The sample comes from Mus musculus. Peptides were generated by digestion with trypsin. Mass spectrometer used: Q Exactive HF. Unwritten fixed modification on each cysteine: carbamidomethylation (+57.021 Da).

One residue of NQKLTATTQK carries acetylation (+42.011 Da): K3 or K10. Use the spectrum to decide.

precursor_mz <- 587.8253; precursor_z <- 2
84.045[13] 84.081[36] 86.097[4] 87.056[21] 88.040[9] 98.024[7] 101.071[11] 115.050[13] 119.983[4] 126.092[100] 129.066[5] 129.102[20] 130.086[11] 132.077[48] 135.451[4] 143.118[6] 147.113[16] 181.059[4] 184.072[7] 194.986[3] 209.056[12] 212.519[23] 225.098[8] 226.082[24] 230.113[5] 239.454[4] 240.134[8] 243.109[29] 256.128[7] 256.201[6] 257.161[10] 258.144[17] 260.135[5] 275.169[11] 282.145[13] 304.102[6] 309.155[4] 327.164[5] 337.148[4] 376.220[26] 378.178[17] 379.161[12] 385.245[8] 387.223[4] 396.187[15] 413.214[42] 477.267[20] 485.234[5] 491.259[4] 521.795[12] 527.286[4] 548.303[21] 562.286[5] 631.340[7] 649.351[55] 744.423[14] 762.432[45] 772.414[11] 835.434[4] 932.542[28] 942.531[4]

Take b(3) at 413.214, y(6) at 649.351 and y(7) at 762.432: this evidence fits K3 and not K10. The site of modification is K3; the peptide is NQK(+42.01)LTATTQK.

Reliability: 0.99
Annotation: immonium Q-NH3 84.045 | immonium K-NH3 84.081 | immonium L/I 86.097 | a(1) 87.056 | immonium Q 101.071 | immonium K(ac)-NH3 126.092 | y(1)-H2O 129.102 | y(1)-NH3 130.086 | immonium K(ac) 143.118 | y(1) 147.113 | b(2)-H2O 225.098 | b(2)-NH3 226.082 | int. TQ 230.113 | b(2) 243.109 | y(2)-H2O 257.161 | y(2)-NH3 258.144 | y(2) 275.169 | y(3) 376.220 | int. K(+42.01)LT 385.245 | int. LTAT 387.223 | b(3)-NH3 396.187 | b(3) 413.214 | y(4) 477.267 | y(9)-H2O(2+) 521.795 | y(5) 548.303 | y(6)-H2O 631.340 | y(6) 649.351 | y(7)-H2O 744.423 | y(7) 762.432 | y(8) 932.542